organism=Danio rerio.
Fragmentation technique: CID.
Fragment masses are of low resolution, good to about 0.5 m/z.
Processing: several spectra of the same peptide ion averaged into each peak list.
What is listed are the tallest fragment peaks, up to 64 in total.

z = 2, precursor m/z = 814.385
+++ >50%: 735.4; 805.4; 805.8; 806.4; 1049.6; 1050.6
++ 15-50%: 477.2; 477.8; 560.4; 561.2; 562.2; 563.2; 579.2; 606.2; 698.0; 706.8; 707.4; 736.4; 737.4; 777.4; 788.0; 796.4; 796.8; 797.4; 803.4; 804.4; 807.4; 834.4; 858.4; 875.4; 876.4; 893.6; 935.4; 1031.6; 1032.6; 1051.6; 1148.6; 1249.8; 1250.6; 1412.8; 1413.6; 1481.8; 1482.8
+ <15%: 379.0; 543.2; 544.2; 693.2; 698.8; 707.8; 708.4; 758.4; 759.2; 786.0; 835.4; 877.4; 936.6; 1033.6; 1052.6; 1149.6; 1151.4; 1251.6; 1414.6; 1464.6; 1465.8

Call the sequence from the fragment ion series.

With m/z 814.385 and charge 2+, the precursor has a neutral mass of 1626.755 Da.

From a start of water plus a proton (19.018), the y ions read from the C-terminal end:
y(n) 477.2: +458.2 = a stretch of undetermined residues
y(n) 606.2: +129.0 = E
y(n) 735.4: +129.2 = E
y(n) 834.4: +99.0 = V
y(n) 935.4: +101.0 = T
y(n) 1049.6: +114.2 = N
y(n) 1148.6: +99.0 = V
y(n) 1249.8: +101.2 = T
y(n) 1412.8: +163.0 = Y
Remainder from the last y ion to MH+: 215.0 = a gap, perhaps K/Q + S, or N + T

Stepping through the b ions from the N-terminus, beginning from a proton (1.007):
b(n) 379.0: +378.0 = a stretch of undetermined residues
b(n) 579.2: +200.2 = a gap, perhaps A + E, or C + P, or L/I + S, or T + V
b(n) 693.2: +114.0 = N
b(n) 893.6: +200.4 = a gap, perhaps A + E, or C + P, or L/I + S, or T + V
b(n) 1151.4: +257.8 = possibly E + E
b(n) 1481.8: +330.4 = a stretch of undetermined residues
Delta mass, final b ion to full peptide (MH+ minus water): 128.0 = K/Q

Result: {215.0}YTVNTVEE{330.4}(K/Q), incomplete where a mass is shown.

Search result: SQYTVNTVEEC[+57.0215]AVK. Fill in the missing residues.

SQ accounts for the 215.0 gap (calc. 215.091).
C[+57.0215]AV accounts for the 330.4 gap (calc. 330.136).
Total: 1626.756 Da calculated, 1626.755 Da from the precursor.

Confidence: 0.99
Annotation:
- 379.0: b3
- 477.2: y4
- 561.2: b5-H2O
- 579.2: b5
- 606.2: y5
- 693.2: b6
- 735.4: y6
- 736.4: y6 M+1
- 777.4: b7-NH3
- 805.4: parent-H2O^2
- 834.4: y7
- 835.4: y7 M+1
- 875.4: b8-H2O
- 876.4: b8-NH3
- 877.4: b8-NH3 M+1
- 893.6: b8
- 935.4: y8
- 936.6: y8 M+1
- 1031.6: y9-H2O
- 1032.6: y9-H2O M+1
- 1049.6: y9
- 1050.6: y9 M+1
- 1148.6: y10
- 1149.6: y10 M+1
- 1151.4: b10
- 1249.8: y11
- 1412.8: y12
- 1464.6: b13-NH3
- 1481.8: b13
- 1482.8: b13 M+1